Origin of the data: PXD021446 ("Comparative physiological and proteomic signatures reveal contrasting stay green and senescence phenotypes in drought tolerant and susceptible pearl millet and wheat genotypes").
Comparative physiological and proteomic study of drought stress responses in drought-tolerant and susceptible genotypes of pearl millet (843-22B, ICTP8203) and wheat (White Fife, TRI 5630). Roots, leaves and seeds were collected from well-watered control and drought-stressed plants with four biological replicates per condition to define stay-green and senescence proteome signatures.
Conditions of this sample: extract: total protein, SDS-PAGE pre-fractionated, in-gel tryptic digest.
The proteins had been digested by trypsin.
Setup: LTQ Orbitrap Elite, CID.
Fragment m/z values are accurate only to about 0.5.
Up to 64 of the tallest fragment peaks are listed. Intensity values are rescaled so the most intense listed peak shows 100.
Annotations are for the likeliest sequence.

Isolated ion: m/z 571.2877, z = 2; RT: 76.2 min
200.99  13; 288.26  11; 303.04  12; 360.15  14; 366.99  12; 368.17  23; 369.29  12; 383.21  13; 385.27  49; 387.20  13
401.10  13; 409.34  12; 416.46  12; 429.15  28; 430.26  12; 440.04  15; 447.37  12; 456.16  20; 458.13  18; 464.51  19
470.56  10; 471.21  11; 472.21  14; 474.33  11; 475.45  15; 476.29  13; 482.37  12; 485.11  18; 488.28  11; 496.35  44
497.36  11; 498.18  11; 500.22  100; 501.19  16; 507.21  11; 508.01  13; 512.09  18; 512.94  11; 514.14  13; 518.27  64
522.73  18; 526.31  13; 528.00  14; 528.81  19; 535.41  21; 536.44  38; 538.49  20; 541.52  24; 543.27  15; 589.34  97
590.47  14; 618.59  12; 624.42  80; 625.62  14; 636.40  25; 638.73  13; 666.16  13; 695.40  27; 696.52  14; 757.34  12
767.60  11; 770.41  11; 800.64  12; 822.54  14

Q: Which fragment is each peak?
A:
288.26  y(2)
303.04  b(2)
360.15  b(3)
385.27  y(3)
429.15  b(4)-H2O
447.37  b(4)
456.16  y(4)
500.22  b(5)-H2O
501.19  b(5)-H2O iso1
518.27  b(5)
589.34  b(6)
590.47  b(6) iso1
624.42  y(6)
695.40  y(7)
696.52  y(7) iso1
757.34  b(8)

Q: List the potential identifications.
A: (ac)-MEGSAAPAPLR
Reliability: 99%

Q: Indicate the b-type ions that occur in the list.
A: b2, b3, b4, b5, b6 and b8.

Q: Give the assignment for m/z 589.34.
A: mz=589.34; ion=b(6); description=the first 6 residues (MEGSAA), charge 1+